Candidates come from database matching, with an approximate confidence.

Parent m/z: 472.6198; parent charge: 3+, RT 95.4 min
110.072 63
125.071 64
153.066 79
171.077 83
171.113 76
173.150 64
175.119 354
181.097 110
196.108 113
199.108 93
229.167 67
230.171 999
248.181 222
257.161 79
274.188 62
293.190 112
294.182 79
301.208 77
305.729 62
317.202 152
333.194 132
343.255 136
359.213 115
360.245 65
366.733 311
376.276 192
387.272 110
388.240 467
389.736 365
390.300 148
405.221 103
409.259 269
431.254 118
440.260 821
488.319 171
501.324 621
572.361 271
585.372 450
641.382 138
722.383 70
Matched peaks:
175.119 → y1
274.188 → y2
387.272 → y3
488.319 → y4
585.372 → y5
293.190 → y5 2+
317.202 → b1
388.240 → b2
501.324 → b3
572.361 → b4
257.161 → y2-NH3
641.382 → b5-H2O
360.245 → a2
230.171 → cleaved tag
Call: (+229.16)-SALASTAPTIVR (secure)
Modified residues: a TMT 6/10/11-plex tag on the N-terminus
Precursor error: +2.0 ppm
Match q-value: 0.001
Stretches of unproven order: S5-A7

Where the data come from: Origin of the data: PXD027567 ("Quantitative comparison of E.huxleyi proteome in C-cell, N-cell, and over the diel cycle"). The sample was taken from Emiliania huxleyi. The digesting enzyme was trypsin. Note that the data were acquired on Q Exactive HF with HCD fragmentation.